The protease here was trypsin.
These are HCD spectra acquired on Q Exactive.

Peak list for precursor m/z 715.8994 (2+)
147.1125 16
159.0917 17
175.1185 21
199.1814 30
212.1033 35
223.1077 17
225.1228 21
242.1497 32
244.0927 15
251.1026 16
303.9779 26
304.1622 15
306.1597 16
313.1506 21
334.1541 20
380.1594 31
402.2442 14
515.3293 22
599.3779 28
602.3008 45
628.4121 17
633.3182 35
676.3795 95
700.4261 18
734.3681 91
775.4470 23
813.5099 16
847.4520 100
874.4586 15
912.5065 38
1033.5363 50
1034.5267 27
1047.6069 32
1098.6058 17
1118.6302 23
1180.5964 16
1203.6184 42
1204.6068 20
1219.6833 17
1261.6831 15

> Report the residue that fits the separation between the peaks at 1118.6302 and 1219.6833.
The gap comes to 101.0531. The residue that fits is threonine (T), residue mass 101.0477.

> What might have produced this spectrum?
* PNTASFLTPLEIK, probability 99%

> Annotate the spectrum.
y1 at 147.1125 | b2 at 212.1033 | b3 at 313.1506 | y5 at 599.3779 | y6 at 700.4261 | y7 at 813.5099 | y9 at 1047.6069 | y10 at 1118.6302 | y11 at 1219.6833

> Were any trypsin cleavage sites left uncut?
No.

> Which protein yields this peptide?
CD2 associated protein (CD2AP, A0A3Q1ME19), residues 689 to 701.